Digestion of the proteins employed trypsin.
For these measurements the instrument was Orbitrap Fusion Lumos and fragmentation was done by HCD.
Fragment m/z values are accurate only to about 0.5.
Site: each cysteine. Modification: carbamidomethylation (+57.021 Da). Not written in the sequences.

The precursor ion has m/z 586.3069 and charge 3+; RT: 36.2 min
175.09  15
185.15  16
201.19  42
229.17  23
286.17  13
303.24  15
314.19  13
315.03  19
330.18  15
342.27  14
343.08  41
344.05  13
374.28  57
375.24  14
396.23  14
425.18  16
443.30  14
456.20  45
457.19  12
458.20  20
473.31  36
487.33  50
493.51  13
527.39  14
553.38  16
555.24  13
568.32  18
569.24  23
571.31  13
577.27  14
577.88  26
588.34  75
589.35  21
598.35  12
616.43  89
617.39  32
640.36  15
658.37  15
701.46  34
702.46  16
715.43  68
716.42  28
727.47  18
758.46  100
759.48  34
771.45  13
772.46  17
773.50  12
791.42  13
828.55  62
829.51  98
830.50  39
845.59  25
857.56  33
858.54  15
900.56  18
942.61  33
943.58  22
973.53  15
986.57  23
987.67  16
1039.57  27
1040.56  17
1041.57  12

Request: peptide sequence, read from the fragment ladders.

With m/z 586.3069 and charge 3+, the precursor has a neutral mass of 1755.899 Da.

y series | from C-terminus | start H2O + H+ (19.018):
y1 175.09: +156.07 = R
y2 303.24: +128.15 = K/Q
y3 374.28: +71.04 = A
y4 473.31: +99.03 = V
y5 588.34: +115.03 = D
y6 701.46: +113.12 = L/I
y7 758.46: +57.00 = G
y8 857.56: +99.10 = V
y9 986.57: +129.01 = E
Mass difference, last y ion to MH+: 770.34 = a gap that this step does not resolve

The b series goes from the N-terminus, and its starting value is a proton (1.007):
b(n) 330.18: +329.17 = a gap that this step does not resolve
b(n) 443.30: +113.12 = L/I
b(n) 571.31: +128.01 = K/Q
b(n) 658.37: +87.06 = S
b(n) 771.45: +113.08 = L/I
b(n) 900.56: +129.11 = E

Combined: [329.17 Da]L(K/Q)SLEVGLDVA(K/Q)R. These steps give only the mass of each gap. L is written for L/I.

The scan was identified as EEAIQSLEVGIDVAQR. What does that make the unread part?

329.17 Da is EEA, whose residues add up to 329.122.
Peptide mass: 1755.900 Da (calculated).

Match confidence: near certain, 99%
Labelled peaks: y1 (175.09); y2 (303.24); y3 (374.28); y4 (473.31); y5 (588.34); y6 (701.46); y7 (758.46); y8 (857.56); y9 (986.57); b3 (330.18); b4 (443.30); b5 (571.31); b6 (658.37); b7 (771.45); b8 (900.56); b5-H2O (553.38); b6-H2O (640.36); y2-NH3 or b5++ (286.17); y3 isotope (375.24); y5 isotope (589.35); y6 isotope (702.46); y7 isotope (759.48); y8 isotope (858.54); y9 isotope (987.67)